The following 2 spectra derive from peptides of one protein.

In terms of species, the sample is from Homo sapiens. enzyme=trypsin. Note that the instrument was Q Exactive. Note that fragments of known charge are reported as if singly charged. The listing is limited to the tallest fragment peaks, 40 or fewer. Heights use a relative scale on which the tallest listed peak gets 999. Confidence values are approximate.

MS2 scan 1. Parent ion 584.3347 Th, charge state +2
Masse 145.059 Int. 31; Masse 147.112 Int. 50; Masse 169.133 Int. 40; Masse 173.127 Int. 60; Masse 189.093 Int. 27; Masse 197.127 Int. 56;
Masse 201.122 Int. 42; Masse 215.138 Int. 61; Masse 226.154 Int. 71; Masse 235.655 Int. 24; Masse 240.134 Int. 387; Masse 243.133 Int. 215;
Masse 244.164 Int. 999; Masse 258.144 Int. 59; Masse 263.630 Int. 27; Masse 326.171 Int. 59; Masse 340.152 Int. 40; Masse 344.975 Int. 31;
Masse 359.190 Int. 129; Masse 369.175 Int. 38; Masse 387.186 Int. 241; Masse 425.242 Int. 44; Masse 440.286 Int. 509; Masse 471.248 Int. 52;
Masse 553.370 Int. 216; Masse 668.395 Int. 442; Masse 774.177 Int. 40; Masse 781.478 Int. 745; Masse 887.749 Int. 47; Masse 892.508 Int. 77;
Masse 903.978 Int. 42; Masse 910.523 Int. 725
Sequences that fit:
1. GSIEIDIPVPK | 99%
Ion assignments:
145.059 → b2
147.112 → y1
169.133 → PV-CO internal
173.127 → SI-CO internal
197.127 → PV internal
201.122 → SI internal
215.138 → IE-CO internal
226.154 → y2-H2O
240.134 → b3-H2O
243.133 → IE internal
244.164 → y2
258.144 → b3
326.171 → DIP internal
359.190 → a4
369.175 → b4-H2O
387.186 → b4
440.286 → y4
553.370 → y5
668.395 → y6
781.478 → y7
892.508 → y8-H2O
910.523 → y8

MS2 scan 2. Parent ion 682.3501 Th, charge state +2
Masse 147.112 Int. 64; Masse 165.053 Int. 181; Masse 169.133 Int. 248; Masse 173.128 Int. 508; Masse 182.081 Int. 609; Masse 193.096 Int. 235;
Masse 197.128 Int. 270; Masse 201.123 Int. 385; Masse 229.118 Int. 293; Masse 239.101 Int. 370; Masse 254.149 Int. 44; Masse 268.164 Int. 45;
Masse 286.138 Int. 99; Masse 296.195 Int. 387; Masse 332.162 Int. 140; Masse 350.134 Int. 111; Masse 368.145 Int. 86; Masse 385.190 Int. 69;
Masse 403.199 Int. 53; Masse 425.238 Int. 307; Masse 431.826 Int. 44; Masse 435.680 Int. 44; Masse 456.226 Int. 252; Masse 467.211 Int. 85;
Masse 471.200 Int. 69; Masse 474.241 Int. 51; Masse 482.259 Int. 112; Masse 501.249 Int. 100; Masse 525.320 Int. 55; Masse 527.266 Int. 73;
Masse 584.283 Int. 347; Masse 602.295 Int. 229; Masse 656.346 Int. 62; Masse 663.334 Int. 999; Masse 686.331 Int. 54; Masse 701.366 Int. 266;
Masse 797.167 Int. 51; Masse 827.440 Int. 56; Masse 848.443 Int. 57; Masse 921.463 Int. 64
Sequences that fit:
1. SIMAAAGVPVVEGY | 99%
Ion assignments:
169.133 → VP-CO internal
173.128 → a2
182.081 → y1
197.128 → VP internal
201.123 → b2
229.118 → VE internal
239.101 → y2
254.149 → GVP internal
286.138 → VEG internal
296.195 → VPV internal
332.162 → b3
350.134 → y3-H2O
368.145 → y3
385.190 → b4-H2O
403.199 → b4
425.238 → PVVE internal
456.226 → b5-H2O
467.211 → y4
474.241 → b5
482.259 → PVVEG internal
527.266 → b6-H2O
584.283 → b7-H2O
602.295 → b7
663.334 → y6
701.366 → b8

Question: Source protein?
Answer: Methylcrotonoyl-CoA carboxylase subunit alpha, mitochondrial (MCCC1, Q96RQ3).

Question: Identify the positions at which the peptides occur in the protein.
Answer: SIMAAAGVPVVEGY (168-181), GSIEIDIPVPK (625-635).

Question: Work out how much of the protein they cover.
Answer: The covered part amounts to 25 of 725 residues (3%).